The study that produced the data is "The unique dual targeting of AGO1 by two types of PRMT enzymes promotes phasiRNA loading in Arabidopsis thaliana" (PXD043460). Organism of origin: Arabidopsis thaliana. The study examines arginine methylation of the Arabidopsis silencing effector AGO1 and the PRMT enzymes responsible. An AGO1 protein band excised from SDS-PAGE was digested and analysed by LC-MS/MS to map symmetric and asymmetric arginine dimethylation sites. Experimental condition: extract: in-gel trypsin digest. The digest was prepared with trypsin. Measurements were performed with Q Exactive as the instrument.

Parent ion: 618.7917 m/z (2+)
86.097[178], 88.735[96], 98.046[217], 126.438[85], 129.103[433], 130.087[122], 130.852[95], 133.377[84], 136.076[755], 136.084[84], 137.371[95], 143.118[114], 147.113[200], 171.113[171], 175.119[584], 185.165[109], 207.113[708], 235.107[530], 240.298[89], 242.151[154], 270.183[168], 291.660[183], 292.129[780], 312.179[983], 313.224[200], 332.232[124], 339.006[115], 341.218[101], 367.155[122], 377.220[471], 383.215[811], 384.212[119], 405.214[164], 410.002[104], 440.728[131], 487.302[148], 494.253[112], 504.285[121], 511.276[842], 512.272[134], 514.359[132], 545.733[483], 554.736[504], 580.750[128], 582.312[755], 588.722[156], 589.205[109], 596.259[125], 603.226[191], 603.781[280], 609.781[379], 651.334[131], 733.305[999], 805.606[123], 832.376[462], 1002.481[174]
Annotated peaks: [(86.097, "imm L/I"), (136.076, "imm Y"), (143.118, "int(GL-CO)"), (171.113, "int(GL)"), (175.119, "y1"), (207.113, "a2"), (235.107, "b2"), (242.151, "int(AGL)"), (270.183, "int(GLV)"), (291.660, "y5^2"), (292.129, "b3"), (312.179, "y2"), (341.218, "int(AGLV)"), (367.155, "y6^2"), (377.220, "a4"), (383.215, "y3"), (405.214, "b4"), (494.253, "y4-NH3"), (504.285, "b5"), (511.276, "y4"), (582.312, "y5"), (733.305, "y6"), (832.376, "y7"), (1002.481, "y9")]
Putative peptide: YAGLVC(triox)AQAHR
Est. probability: 90%
Alternatives: nothing close
Calculated monoisotopic mass: 1235.5717 Da